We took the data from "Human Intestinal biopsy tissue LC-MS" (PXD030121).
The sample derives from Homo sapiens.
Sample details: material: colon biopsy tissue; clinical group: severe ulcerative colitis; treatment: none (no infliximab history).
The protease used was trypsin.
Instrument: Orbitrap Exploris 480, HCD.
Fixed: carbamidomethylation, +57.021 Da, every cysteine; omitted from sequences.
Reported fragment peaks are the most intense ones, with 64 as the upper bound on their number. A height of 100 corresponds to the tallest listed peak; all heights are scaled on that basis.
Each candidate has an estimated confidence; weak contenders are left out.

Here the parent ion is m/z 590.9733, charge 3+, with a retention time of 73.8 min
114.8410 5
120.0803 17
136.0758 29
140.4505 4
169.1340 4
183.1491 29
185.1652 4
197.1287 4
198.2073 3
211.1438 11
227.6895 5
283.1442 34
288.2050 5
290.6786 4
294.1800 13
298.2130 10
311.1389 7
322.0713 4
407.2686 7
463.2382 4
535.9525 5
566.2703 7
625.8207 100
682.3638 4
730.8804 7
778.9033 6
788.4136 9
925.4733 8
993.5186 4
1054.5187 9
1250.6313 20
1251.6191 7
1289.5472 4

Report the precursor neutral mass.
It is 1769.898 Da, since (m/z − 1.00728) × 3 gives that value.

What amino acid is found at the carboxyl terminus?
R, arginine.

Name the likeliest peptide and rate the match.
YFPIPVEHLEEEIR
Assignment confidence: 0.99

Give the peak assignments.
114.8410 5 none
120.0803 17 F immonium
136.0758 29 Y immonium
140.4505 4 none
169.1340 4 PV-CO internal
183.1491 29 PI-CO internal
185.1652 4 none
197.1287 4 PV internal
198.2073 3 none
211.1438 11 PI internal
227.6895 5 none
283.1442 34 a2
288.2050 5 y2
290.6786 4 none
294.1800 13 none
298.2130 10 none
311.1389 7 b2
322.0713 4 none
407.2686 7 none
463.2382 4 y7++
535.9525 5 none
566.2703 7 none
625.8207 100 y10++
682.3638 4 y11++
730.8804 7 y12++
778.9033 6 none
788.4136 9 y6
925.4733 8 y7
993.5186 4 none
1054.5187 9 y8
1250.6313 20 y10
1251.6191 7 none
1289.5472 4 none